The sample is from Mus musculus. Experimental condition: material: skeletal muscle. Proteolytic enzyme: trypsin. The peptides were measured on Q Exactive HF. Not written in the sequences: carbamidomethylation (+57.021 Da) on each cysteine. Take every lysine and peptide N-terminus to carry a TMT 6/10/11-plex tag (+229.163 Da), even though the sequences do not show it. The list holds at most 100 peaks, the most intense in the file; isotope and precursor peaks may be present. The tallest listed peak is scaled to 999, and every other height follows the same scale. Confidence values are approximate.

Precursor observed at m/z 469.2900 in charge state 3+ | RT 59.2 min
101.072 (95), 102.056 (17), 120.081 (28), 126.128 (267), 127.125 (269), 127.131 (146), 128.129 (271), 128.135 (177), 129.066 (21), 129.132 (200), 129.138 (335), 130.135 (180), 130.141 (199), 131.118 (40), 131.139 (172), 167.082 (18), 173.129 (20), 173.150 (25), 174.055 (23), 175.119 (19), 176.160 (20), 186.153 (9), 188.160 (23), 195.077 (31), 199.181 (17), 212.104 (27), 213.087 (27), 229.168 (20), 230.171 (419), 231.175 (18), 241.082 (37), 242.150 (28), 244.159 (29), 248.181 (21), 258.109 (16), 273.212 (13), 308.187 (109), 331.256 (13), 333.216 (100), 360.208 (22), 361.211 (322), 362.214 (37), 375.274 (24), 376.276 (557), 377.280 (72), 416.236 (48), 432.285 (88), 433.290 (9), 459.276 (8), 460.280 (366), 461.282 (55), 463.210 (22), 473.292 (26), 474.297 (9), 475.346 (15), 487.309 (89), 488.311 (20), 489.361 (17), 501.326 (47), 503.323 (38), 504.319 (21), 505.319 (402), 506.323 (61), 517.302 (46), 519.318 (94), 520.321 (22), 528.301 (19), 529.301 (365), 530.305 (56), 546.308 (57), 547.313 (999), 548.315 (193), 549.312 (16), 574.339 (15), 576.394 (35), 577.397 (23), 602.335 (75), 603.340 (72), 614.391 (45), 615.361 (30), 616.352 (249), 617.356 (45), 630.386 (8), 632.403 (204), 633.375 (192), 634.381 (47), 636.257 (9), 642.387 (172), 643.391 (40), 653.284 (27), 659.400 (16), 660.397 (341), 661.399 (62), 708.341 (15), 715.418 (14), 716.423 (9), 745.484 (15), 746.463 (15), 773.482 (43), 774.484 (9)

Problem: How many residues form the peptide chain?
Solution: Residue count: 8.

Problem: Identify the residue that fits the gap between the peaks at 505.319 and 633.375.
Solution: Peak-to-peak difference 128.056; matches glutamine (Q), residue mass 128.059.

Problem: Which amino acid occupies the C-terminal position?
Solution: Residue: lysine (K).

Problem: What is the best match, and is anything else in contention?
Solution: MVSLLQEK (very high, 99%)

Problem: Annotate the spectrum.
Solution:
- Imm-Q, 101.072
- Imm-E, 102.056
- reporter ion, 126.128
- reporter ion, 127.125
- reporter ion, 127.131
- reporter ion, 128.129
- reporter ion, 128.135
- reporter ion, 129.132
- reporter ion, 129.138
- reporter ion, 130.135
- reporter ion, 130.141
- reporter ion, 131.139
- tag ion, 230.171
- tag ion isotope, 231.175
- int(LQ), 242.150
- y2-H2O++, 244.159
- int(QE), 258.109
- y3-H2O++, 308.187
- a1, 333.216
- b1, 361.211
- b1 isotope, 362.214
- y1, 376.276
- y1 isotope, 377.280
- a2, 432.285
- a2 isotope, 433.290
- b2, 460.280
- b2 isotope, 461.282
- y2-H2O, 487.309
- y2-H2O isotope, 488.311
- y2, 505.319
- y2 isotope, 506.323
- a3, 519.318
- a3 isotope, 520.321
- b3-H2O, 529.301
- b3-H2O isotope, 530.305
- b3, 547.313
- b3 isotope, 548.315
- y3-H2O, 615.361
- y3-NH3, 616.352
- y3-NH3 isotope, 617.356
- a4, 632.403
- y3, 633.375
- y3 isotope, 634.381
- b4-H2O, 642.387
- b4-H2O isotope, 643.391
- b4, 660.397
- b4 isotope, 661.399
- a5, 745.484
- y4, 746.463
- b5, 773.482
- b5 isotope, 774.484

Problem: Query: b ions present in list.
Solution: b1, b2, b3, b4 and b5.